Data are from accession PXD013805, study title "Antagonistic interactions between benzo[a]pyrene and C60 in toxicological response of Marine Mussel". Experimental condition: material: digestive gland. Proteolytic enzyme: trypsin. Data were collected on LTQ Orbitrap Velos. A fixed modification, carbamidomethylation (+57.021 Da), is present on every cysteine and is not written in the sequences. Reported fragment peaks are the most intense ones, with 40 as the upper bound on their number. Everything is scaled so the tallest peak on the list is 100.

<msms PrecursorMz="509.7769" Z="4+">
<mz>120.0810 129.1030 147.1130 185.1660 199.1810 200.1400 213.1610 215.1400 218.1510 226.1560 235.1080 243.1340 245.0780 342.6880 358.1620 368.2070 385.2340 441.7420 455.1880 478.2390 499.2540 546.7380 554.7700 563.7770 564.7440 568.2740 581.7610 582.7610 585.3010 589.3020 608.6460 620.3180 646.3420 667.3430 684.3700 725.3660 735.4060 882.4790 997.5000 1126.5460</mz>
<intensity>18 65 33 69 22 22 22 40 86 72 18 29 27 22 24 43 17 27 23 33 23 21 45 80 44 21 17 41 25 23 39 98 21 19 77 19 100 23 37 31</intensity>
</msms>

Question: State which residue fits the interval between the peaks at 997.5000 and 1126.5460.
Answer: The gap equals 129.0460 and corresponds to glutamate (E), which has a residue mass of 129.0426.

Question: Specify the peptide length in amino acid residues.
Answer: Residue count: 17.

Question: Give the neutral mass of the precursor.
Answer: (m/z − 1.00728) × 4 = 2035.078 Da.

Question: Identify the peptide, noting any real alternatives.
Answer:
1. VLKDNNLIEDFPKYEAK (almost certain)

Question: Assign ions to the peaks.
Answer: imm F 120.08 | y1-H2O 129.10 | y1 147.11 | a2 185.17 | y2-H2O 200.14 | b2 213.16 | int. IE-CO 215.14 | y2 218.15 | int. PK 226.16 | int. IE 243.13 | int. ED 245.08 | b6^2 342.69 | int. IED 358.16 | y6^2 368.21 | y7^2 441.74 | y8^2 499.25 | y9-H2O^2 554.77 | y9^2 563.78 | int. PKYEA 589.30 | y15^3 608.65 | y10^2 620.32 | y16^3 646.34 | b6-NH3 667.34 | b6 684.37 | y12-NH3^2 725.37 | y6 735.41 | y7 882.48 | y8 997.50 | y9 1126.55

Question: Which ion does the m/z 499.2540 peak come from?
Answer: The ion y8^2 accounts for m/z 499.2540: the last 8 residues (DFPKYEAK), charge 2+.

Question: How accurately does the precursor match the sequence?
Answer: Using the theoretical m/z of 509.7729, one obtains an error of +7.8 ppm.

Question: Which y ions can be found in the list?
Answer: y1, y2, y6, y7, y8, y9, y10, y15 and y16.

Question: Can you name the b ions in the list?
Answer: b2 and b6.